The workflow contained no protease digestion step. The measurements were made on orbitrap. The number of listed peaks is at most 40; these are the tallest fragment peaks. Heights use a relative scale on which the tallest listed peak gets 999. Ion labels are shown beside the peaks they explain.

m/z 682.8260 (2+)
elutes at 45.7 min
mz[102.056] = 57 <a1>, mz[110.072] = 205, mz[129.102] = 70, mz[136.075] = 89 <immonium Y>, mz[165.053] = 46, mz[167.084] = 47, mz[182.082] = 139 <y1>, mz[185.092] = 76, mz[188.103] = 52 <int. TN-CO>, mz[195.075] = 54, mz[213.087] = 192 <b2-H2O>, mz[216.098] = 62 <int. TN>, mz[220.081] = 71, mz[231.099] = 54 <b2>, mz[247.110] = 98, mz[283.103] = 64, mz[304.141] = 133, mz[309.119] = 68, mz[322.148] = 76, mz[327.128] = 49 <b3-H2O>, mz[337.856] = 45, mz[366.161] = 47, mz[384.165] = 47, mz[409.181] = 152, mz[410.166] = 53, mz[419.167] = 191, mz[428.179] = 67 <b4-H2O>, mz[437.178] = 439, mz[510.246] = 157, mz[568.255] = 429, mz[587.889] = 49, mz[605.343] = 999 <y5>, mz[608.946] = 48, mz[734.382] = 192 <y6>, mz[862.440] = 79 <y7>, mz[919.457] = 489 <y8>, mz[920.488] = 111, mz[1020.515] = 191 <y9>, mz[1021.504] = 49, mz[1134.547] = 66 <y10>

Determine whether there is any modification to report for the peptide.
Modifications to report: none.

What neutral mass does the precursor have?
Multiplying (m/z − 1.00728) by 2 gives a neutral mass of 1363.637 Da.

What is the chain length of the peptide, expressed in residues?
It contains 12 residues.

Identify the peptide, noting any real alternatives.
ETNTGQEPRGLY
Chance of being right: 0.99

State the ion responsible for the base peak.
Peak at m/z 605.343, assigned y5: the last 5 residues (PRGLY), charge 1+.

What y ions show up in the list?
y1, y5, y6, y7, y8, y9 and y10.